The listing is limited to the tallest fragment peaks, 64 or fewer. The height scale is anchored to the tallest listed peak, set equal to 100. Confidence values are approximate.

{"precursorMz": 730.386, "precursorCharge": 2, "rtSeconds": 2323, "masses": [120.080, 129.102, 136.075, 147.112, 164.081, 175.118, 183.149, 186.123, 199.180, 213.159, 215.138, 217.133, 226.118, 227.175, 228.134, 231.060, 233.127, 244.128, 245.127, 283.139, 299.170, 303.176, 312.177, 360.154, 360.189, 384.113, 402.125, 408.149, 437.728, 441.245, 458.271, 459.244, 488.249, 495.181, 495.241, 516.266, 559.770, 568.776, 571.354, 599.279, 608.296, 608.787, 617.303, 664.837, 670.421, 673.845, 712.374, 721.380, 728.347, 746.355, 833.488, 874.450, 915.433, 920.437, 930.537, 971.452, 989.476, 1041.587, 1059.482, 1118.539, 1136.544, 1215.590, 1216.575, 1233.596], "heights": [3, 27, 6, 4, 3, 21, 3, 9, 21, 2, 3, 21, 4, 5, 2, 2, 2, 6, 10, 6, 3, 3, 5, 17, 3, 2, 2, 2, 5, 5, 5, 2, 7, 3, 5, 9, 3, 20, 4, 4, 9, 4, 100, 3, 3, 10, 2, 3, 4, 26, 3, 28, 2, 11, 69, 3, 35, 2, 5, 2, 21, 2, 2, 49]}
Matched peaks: {"F immonium": 120.080, "y1": 175.118, "a2": 199.180, "int. PF-CO": 217.133, "b2": 227.175, "int. DK": 244.128, "int. PF": 245.127, "y2": 312.177, "int. PFD": 360.154, "y7²⁺": 437.728, "y3": 459.244, "int. PFDK": 488.249, "y8²⁺": 495.241, "y4": 516.266, "y9-H2O²⁺": 559.770, "y9²⁺": 568.776, "y10-H2O²⁺": 608.296, "y10-NH3²⁺": 608.787, "y10²⁺": 617.303, "y11-H2O²⁺": 664.837, "y11²⁺": 673.845, "prec-H2O²⁺": 721.380, "y6-H2O": 728.347, "y6": 746.355, "y7": 874.450, "y8": 989.476, "y9-H2O": 1118.539, "y9": 1136.544, "y10-H2O": 1215.590, "y10-NH3": 1216.575, "y10": 1233.596}
Suggested sequence: ILPFDKETGFHR, near certain, 98%
PTMs: none; Formula: C68H102N18O18; Calculated monoisotopic mass: 1458.7619 Da; Bond coverage: 10 of 11; Protein: SRA stem-loop-interacting RNA-binding protein, mitochondrial (SLIRP, Q9GZT3); Protein positions: 49-60; Measured neutral mass: 1458.757 Da

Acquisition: Sample: Homo sapiens. Sample details: clinical group: histologically normal; time: fetal; material: liver; extract: basic reversed-phase peptide fractionation; method: basic reversed-phase fractionation, LTQ Orbitrap Elite; fraction: 01. Peptide fragmentation: HCD.